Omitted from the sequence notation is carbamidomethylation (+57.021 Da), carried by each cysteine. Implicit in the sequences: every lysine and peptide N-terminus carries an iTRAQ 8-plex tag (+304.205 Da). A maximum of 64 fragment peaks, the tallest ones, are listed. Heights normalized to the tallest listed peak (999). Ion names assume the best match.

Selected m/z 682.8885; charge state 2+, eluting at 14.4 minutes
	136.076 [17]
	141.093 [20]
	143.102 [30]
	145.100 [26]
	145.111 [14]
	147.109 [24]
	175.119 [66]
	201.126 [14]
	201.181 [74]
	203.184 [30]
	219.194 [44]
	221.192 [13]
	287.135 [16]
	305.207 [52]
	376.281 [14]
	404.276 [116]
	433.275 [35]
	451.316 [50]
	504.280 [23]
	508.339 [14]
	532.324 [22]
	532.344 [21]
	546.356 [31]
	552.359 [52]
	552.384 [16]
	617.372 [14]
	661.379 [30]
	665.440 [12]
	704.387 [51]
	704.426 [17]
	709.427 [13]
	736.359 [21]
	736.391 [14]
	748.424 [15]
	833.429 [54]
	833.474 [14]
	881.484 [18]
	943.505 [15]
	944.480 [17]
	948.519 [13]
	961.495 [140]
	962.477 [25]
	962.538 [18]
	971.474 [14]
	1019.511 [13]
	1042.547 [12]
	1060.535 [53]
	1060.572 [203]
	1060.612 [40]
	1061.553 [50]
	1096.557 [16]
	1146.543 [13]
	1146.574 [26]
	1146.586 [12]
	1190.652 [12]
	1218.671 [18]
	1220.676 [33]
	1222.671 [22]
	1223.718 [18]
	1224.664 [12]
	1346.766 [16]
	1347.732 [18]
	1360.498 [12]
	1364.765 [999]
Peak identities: 175.119 y1 +R; 504.280 y4 +SLE; 617.372 y5 +L; 704.387 y6 +S; 833.429 y7 +E; 961.495 y8 +Q; 404.276 b1 +V; 532.344 b2 +Q; 661.379 b3 +E; 748.424 b4 +S; 948.519 b6 +LS; 1190.652 b8 +LE; 287.135 y2-NH3; 944.480 y8-NH3; 376.281 a1; 1364.765 precursor
Interpretation: VQESLSLER (prob. 99%)
Mods: only the fixed ones | Molecular formula: C51[13C]7H101N16[15N]O20 | Calculated monoisotopic mass: 1363.7614 Da | Error: +0.8 ppm | Cleavages seen: 7 of 8 | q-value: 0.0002

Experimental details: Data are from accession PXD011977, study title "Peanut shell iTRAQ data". Species of origin: Arachis hypogaea. Conditions of this sample: run type: fraction series; material: shell; extract: high-pH reversed-phase peptide fraction; itraq channels: mixed treatment conditions. The proteins were cleaved with trypsin. The instrument in this experiment was TripleTOF 5600.